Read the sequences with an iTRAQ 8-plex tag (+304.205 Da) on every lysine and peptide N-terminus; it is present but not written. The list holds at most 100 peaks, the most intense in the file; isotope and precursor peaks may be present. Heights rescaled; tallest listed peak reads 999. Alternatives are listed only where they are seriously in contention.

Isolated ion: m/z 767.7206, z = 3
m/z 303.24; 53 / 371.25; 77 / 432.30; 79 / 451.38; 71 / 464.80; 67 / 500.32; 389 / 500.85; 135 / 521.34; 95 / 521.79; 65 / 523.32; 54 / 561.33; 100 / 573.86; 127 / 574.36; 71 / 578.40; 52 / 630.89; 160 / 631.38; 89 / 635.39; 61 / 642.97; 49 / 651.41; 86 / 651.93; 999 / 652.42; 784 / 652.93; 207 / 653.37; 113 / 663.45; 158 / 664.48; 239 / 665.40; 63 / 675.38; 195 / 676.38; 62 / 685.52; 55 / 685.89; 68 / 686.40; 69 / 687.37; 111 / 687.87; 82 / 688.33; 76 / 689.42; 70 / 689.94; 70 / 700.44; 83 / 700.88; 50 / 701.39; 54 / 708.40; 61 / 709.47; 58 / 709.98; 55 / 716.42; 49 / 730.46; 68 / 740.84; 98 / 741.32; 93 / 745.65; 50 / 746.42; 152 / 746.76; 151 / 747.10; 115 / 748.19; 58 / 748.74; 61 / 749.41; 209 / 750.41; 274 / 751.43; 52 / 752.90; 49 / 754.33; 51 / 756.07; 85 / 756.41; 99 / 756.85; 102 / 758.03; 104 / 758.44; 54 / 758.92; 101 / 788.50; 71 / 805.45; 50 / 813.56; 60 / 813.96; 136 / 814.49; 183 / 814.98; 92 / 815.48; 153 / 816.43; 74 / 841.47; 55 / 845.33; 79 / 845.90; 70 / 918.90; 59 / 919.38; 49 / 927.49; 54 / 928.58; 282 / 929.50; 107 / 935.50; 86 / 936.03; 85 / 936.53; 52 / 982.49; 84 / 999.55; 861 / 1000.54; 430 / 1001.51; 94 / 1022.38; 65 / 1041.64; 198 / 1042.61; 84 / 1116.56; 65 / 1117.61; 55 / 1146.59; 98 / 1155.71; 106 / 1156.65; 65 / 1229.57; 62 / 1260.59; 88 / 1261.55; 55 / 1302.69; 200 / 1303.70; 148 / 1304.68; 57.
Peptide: AFYEILNM(+15.99)PNLNEEQR
Reliability: 0.99
PTMs: oxidation on M8 | Molecular formula: C94[13C]7H157N26[15N]O32S | Matched intensity: 45% | Bonds covered: 12 of 15 | Organism: Staphylococcus aureus | Peptide ends: one end was not made by the enzyme | Residues whose order the peaks leave open: A1-F2, E4-I5, Q15-R16
Peak assignments: 303.24 is y2, 432.30 is y3, 500.32 is y8²⁺, 523.32 is b2, 561.33 is y4, 573.86 is y9²⁺, 630.89 is y10²⁺, 651.93 is b8²⁺, 675.38 is y5, 676.38 is y5 M+1, 686.40 is b3, 687.37 is y11²⁺, 700.44 is b9²⁺, 788.50 is y6, 813.96 is b11²⁺, 928.58 is b5, 929.50 is b5 M+1, 935.50 is b13²⁺, 982.49 is y8-NH3, 999.55 is y8, 1000.54 is y8 M+1, 1041.64 is b6, 1042.61 is b6 M+1, 1146.59 is y9, 1155.71 is b7, 1156.65 is b7 M+1, 1260.59 is y10, 1261.55 is y10 M+1, 1302.69 is b8, 1303.70 is b8 M+1

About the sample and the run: The sample material stems from Mus musculus. Sample conditions: strain: Ht22; material: cells; extract: PI3K p85 immunoprecipitate; mixed channels: astrocyte conditioned media x3, cell-free media x3, blocking-peptide negative control. The digest was prepared with trypsin. Tandem mass spectra were obtained on Orbitrap Fusion by means of CID fragmentation. Fragments were measured at unit resolution, so match them within 0.5 m/z.